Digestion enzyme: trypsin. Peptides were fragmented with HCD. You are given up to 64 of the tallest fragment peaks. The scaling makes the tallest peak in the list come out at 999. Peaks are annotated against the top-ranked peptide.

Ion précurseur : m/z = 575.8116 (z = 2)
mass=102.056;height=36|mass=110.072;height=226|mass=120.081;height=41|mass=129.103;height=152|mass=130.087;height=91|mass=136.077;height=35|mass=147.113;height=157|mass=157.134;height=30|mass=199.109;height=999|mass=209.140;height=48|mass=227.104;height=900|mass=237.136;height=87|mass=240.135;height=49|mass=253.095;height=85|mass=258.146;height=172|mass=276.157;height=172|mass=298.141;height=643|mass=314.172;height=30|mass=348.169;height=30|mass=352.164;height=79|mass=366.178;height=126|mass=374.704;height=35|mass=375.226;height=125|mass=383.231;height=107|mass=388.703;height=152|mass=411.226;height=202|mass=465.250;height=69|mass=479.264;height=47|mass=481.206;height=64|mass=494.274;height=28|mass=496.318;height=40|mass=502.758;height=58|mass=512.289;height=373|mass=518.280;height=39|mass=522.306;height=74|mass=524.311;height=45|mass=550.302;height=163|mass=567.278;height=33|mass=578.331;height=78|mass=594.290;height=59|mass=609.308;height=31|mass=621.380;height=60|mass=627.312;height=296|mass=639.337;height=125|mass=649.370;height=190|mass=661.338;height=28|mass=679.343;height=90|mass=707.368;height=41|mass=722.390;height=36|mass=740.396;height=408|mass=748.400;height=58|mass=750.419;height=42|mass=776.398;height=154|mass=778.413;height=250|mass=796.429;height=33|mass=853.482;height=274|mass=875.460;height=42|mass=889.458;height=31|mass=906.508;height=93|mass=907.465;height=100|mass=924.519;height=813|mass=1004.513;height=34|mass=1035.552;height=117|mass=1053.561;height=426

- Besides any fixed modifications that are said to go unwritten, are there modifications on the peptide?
  No.

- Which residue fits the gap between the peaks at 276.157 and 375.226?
  Subtraction gives 99.069, which matches the residue mass of valine (V) (99.068).

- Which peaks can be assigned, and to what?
  - y1, 147.113
- y2, 276.157
- y3, 375.226
- y4, 512.289
- y5, 627.312
- y6, 740.396
- y7, 853.482
- y8, 924.519
- y9, 1053.561
- b2, 227.104
- b3, 298.141
- b4, 411.226
- b5, 524.311
- b6, 639.337
- b7, 776.398
- b7++, 388.703
- b8, 875.460
- b9, 1004.513
- b9++, 502.758
- y1-H2O, 129.103
- y1-NH3, 130.087
- y2-H2O, 258.146
- y4-H2O, 494.274
- y5-H2O, 609.308
- y6-H2O, 722.390
- y8-H2O, 906.508
- y9-H2O, 1035.552
- y9-H2O++, 518.280
- a2, 199.109
- a4, 383.231
- a5, 496.318
- a7, 748.400
- internal HV-CO, 209.140
- internal HV, 237.136
- internal DH, 253.095
- internal EAL, 314.172
- internal DHV, 352.164
- internal IDH, 366.178
- internal IDHV, 465.250
- internal LIDH, 479.264
- internal DHVE, 481.206
- imm. E, 102.056
- imm. H, 110.072

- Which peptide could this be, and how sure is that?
  PEALIDHVEK
Certainty: high, 99%

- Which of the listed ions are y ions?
  y1, y2, y3, y4, y5, y6, y7, y8 and y9.

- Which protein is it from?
  Acetyl-CoA hydrolase (ACH1, P32316), residues 51 to 60.

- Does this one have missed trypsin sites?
  Missed cleavages: none.